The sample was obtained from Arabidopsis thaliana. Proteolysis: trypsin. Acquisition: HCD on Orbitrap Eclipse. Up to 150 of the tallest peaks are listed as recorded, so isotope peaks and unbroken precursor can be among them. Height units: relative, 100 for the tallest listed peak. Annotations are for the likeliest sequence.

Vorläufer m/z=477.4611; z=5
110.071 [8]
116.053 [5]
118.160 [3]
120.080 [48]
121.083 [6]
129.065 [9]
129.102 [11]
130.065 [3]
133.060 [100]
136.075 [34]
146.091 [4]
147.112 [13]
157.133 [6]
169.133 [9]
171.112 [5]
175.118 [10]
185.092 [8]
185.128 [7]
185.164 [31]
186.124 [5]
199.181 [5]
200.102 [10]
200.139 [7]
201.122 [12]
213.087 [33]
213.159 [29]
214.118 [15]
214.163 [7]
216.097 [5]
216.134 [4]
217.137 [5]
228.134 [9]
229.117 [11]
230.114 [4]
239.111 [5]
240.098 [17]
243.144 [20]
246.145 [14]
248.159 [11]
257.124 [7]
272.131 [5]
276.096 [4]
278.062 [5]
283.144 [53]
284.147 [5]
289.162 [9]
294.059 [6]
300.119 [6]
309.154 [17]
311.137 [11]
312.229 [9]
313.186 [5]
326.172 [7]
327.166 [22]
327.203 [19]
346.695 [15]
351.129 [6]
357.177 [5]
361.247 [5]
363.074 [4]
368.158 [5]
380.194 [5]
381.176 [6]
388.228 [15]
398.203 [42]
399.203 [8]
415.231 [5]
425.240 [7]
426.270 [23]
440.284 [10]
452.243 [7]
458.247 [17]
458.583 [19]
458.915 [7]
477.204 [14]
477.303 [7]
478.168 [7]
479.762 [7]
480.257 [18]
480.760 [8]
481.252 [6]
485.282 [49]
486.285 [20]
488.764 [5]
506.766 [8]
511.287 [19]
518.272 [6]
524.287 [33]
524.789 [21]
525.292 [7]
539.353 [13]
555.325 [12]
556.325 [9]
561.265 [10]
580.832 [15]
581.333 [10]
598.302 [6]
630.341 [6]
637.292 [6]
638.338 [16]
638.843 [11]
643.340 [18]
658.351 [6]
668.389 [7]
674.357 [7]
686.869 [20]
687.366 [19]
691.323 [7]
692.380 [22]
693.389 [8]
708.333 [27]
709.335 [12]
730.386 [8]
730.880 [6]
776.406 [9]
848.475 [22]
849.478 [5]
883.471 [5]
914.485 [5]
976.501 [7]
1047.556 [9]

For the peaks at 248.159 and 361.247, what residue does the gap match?
The match is leucine or isoleucine (L/I): gap 113.088, residue mass 113.084.

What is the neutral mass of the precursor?
By the relation M = (m/z − 1.00728) × 5, M is 2382.269 Da.

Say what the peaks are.
147.112 -> y1, 248.159 -> y2, 361.247 -> y3, 555.325 -> y5, 692.380 -> y6, 346.695 -> y6^2, 848.475 -> y8, 488.764 -> y9^2, 1047.556 -> y10, 524.287 -> y10^2, 580.832 -> y11^2, 638.338 -> y12^2, 686.869 -> y13^2, 458.247 -> y13^3, 730.386 -> y14^2, 213.159 -> b2, 312.229 -> b3, 426.270 -> b4, 539.353 -> b5, 668.389 -> b6, 129.102 -> y1-18, 479.762 -> y9-18^2, 480.257 -> y9-17^2, 185.164 -> a2, 257.124 -> internal AQG, 300.119 -> internal SPD, 313.186 -> internal IAQ, 326.172 -> internal PDI, 327.203 -> internal LVN, 357.177 -> internal NIE, 440.284 -> internal LVNI, 110.071 -> H immonium, 214.163 -> b2 iso1, 458.583 -> y13^3 iso1, 458.915 -> y13^3 iso2, 480.760 -> y9-17^2 iso1, 524.789 -> y10^2 iso1, 525.292 -> y10^2 iso2, 556.325 -> y5 iso1, 581.333 -> y11^2 iso1, 638.843 -> y12^2 iso1, 687.366 -> y13^2 iso1, 693.389 -> y6 iso1, 849.478 -> y8 iso1

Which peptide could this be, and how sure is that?
VLVNIEQQSPDIAQGVHGHLTK (secure)